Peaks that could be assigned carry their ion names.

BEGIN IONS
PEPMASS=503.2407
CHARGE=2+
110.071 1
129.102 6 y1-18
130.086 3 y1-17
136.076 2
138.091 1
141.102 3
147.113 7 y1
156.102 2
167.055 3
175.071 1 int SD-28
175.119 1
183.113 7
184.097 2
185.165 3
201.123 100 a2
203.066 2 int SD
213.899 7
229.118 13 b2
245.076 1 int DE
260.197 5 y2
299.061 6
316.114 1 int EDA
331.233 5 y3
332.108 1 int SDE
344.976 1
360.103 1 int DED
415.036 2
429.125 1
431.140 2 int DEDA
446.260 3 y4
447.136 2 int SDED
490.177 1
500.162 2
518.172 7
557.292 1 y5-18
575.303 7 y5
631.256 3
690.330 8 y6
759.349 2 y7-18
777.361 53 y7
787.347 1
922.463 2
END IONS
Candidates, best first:
- DLSDEDALK	confident, 99%
Modified residues: none | Chemical formula: C41H68N10O19 | Mass error: +0.6 ppm | Backbone bonds with an ion: 7 of 8 | Protein: Small ribosomal subunit protein uS13 (rpsM, P73299) | Organism: Synechocystis sp. | Order not fixed by the main ion series: D1-L2

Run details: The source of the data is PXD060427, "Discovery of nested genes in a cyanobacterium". The sample was taken from Synechocystis sp. PCC 6803. High-density culture, rhamnose induction 24 h, bead lysis, DDM solubilisation, anti-FLAG M2 co-IP, FLAG peptide elution; Lys-C/trypsin digestion, StageTip cleanup; EASY-nLC 1200 C18 36 min gradient, Q Exactive HF DDA top7 HCD. Experimental condition: strain: PCC 6803 wild type; material: cells; genotype: wild type carrying rhamnose-inducible FLAG-tagged protein plasmid; medium: CD medium, high-density cultivation; time: 24 h after rhamnose induction; extract: anti-FLAG co-immunoprecipitation eluate. Cleaved with trypsin. Instrument = Q Exactive HF. Charge deconvolution was applied to those fragments whose charge was readable.